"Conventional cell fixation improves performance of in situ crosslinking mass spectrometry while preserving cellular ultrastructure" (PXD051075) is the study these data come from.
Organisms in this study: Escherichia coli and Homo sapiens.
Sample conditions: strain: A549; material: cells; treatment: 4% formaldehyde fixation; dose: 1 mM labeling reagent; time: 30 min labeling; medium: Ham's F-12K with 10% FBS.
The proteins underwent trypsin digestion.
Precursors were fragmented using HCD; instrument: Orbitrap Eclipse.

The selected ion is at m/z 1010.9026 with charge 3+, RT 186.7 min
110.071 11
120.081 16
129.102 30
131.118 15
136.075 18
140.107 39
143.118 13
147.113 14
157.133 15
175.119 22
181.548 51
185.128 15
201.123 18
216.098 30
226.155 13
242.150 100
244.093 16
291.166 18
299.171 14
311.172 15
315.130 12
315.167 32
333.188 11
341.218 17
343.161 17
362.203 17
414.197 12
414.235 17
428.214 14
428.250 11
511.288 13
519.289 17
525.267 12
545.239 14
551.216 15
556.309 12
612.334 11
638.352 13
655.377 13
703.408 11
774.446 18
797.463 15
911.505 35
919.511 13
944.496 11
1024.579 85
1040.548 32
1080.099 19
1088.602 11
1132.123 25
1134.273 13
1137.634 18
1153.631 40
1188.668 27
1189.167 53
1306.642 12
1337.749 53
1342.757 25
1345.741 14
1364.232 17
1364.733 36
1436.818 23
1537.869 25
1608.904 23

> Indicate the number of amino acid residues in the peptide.
Residues: 27.

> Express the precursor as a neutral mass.
In daltons, 3029.686, from (m/z − 1.00728) × 3.

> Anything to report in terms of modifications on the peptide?
Yes, specifically propionylation on K17 and propionylation on K22.

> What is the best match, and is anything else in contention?
1) LQVTNVLSQPLTQATVK(prop)LEHAK(prop)SVASR (0.90)

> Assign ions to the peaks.
242.150 = b(2) | 1024.579 = y(18)++ | 1189.167 = y(21)++ isotope | 1337.749 = y(11) | 1153.631 = y(10) | 911.505 = y(8) | 315.167 = internal VTN | 1040.548 = y(9) | 216.098 = internal TN | 1188.668 = y(21)++ | 1537.869 = y(13) | 1132.123 = y(20)++ | 1436.818 = y(12) | 1608.904 = y(14) | 175.119 = y(1) | 1080.099 = y(19)-NH3++ | 201.123 = internal VT | 774.446 = y(7) | 519.289 = y(5) | 341.218 = b(3) | 414.235 = internal VTNV | 1345.741 = y(24)++ | 638.352 = b(6)-NH3 | 919.511 = y(16)++ | 655.377 = b(6) | 511.288 = internal PLTQA | 556.309 = b(5) | 333.188 = y(3) | 612.334 = internal PLTQAT | 1088.602 = y(19)++ | 428.250 = internal TNVL | 110.071 = H immonium | 703.408 = y(6)